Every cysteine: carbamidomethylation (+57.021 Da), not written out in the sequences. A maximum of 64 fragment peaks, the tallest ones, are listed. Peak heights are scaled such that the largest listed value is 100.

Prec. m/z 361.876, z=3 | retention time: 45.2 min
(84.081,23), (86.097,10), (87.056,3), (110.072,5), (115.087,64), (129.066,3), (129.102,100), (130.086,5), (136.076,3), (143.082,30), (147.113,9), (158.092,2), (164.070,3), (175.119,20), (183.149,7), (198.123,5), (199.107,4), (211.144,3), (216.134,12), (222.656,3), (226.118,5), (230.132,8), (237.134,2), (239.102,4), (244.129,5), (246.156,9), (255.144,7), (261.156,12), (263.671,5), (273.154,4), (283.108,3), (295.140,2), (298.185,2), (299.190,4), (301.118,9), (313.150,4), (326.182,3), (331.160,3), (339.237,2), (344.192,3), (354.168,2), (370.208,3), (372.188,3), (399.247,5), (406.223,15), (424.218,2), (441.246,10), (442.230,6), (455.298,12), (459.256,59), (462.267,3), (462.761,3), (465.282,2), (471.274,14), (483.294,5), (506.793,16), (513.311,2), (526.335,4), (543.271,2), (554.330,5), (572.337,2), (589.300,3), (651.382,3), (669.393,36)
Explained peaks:
  129.102 y1-H2O+
  115.087 a2+
  459.256 y4+
  669.393 y6+
  143.082 b2+
  84.081 immonium K-NH3
  506.793 y10++
  471.274 y9++
  216.134 internal SK
  261.156 y2+
  441.246 y4-H2O+
  86.097 immonium L/I
  147.113 y1+
  230.132 y4++
  183.149 internal PI-CO
  255.144 internal GSK-H2O
  442.230 y4-NH3+
  198.123 internal SK-H2O
  399.247 y7++
  130.086 y1-NH3+
  554.330 y5-H2O+
  244.129 y2-NH3+
  313.150 internal PTN
  273.154 internal GSK
  199.107 internal PT
  211.144 internal PI
  87.056 immonium N
  344.192 y3-H2O+
  129.066 internal AG
  462.267 y9-H2O++
  651.382 y6-H2O+
  462.761 y9-NH3++
  370.208 internal GSKP
  295.140 internal PTN-H2O
  339.237 internal KPI
  572.337 y5+
Sequence: AAGSKPIPTNK
Match confidence: 0.99
PTMs: none
Formula: C47H82N14O15
Calculated monoisotopic mass: 1082.6084 Da
Share of listed intensity explained: 78%
Cleavages seen: 8 of 10
Measured neutral mass: 1082.606 Da
Order not shown by the fragments: G3-S4, P8-T9

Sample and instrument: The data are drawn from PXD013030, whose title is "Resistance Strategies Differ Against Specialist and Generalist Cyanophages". Experimental condition: organism: Synechococcus; treatment: cyanophage infection. enzyme=trypsin. Acquisition: HCD on Q Exactive.